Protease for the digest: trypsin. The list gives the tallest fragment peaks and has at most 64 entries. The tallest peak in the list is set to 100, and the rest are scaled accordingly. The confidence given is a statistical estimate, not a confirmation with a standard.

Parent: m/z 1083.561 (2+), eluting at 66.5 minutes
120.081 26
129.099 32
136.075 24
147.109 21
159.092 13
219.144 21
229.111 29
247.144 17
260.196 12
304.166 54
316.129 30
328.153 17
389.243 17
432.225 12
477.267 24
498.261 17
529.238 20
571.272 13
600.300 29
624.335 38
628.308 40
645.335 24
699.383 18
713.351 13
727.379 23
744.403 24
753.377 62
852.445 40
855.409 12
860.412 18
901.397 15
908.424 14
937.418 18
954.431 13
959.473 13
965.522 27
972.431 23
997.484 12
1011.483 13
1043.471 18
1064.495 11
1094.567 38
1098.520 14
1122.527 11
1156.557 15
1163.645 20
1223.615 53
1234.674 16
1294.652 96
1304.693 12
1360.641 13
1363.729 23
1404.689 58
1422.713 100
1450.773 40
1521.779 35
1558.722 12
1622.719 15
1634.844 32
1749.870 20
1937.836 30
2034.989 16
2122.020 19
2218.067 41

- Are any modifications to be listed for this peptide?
  No, nothing to report.

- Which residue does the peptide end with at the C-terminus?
  Lysine, i.e. K.

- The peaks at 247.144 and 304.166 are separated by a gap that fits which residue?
  Gap: 57.022 | Match: glycine (G) | Residue mass: 57.021

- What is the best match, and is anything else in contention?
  {"VFGLNNVQAEELVEFSSGVK": "near certain"}

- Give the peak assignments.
  477.267 y5
624.335 y6
753.377 y7
852.445 y8
965.522 y9
1094.567 y10
1223.615 y11
1294.652 y12
1422.713 y13
1521.779 y14
1749.870 y16
247.144 b2
304.166 b3
645.335 b6
744.403 b7
1404.689 y13-18
628.308 b6-17
727.379 b7-17
432.225 internal FGLN
120.081 F immonium

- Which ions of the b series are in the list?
  b2, b3, b6 and b7.

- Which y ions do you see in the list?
  y5, y6, y7, y8, y9, y10, y11, y12, y13, y14 and y16.

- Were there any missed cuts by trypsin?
  The peptide contains none.

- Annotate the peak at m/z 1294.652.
  That's y12 at m/z 1294.652, in other words the last 12 residues (AEELVEFSSGVK), charge 1+.